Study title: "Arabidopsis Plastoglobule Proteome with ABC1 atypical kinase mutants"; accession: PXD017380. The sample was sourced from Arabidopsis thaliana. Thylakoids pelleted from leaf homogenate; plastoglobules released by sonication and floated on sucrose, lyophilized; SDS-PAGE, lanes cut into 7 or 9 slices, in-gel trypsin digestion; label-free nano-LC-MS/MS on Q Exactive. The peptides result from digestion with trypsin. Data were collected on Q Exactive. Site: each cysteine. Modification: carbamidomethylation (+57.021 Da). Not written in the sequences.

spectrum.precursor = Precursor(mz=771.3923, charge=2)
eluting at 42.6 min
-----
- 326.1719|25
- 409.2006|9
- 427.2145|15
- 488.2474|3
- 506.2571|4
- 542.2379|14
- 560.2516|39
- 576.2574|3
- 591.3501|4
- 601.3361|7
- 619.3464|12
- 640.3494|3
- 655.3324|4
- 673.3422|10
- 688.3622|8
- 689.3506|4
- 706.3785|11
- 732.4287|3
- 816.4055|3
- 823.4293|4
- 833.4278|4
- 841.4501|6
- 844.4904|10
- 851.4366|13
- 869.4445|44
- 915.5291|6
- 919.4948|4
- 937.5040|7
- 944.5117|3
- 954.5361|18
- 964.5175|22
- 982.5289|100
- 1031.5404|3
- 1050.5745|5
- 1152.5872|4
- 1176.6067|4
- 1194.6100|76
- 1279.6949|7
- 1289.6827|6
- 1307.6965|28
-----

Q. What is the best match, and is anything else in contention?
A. KFETLSYLPDLTD
Confidence: confident

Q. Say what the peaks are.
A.
m/z 326.17: internal LPD
m/z 488.25: b4-H2O
m/z 506.26: b4
m/z 560.25: y5
m/z 591.35: a5
m/z 601.34: b5-H2O
m/z 619.35: b5
m/z 655.33: y6-H2O
m/z 673.34: y6
m/z 688.36: b6-H2O
m/z 689.35: b6-NH3
m/z 706.38: b6
m/z 841.45: a7
m/z 851.44: b7-H2O
m/z 869.44: b7
m/z 954.54: a8
m/z 964.52: b8-H2O
m/z 982.53: b8
m/z 1176.61: b10-H2O
m/z 1194.61: b10
m/z 1279.69: a11
m/z 1289.68: b11-H2O
m/z 1307.70: b11

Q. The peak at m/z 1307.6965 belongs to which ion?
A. The peak at m/z 1307.6965 is the ion b11, which here means the first 11 residues (KFETLSYLPDL), charge 1+.

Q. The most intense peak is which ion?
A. For m/z 982.5289, the assignment is b8: the first 8 residues (KFETLSYL), charge 1+.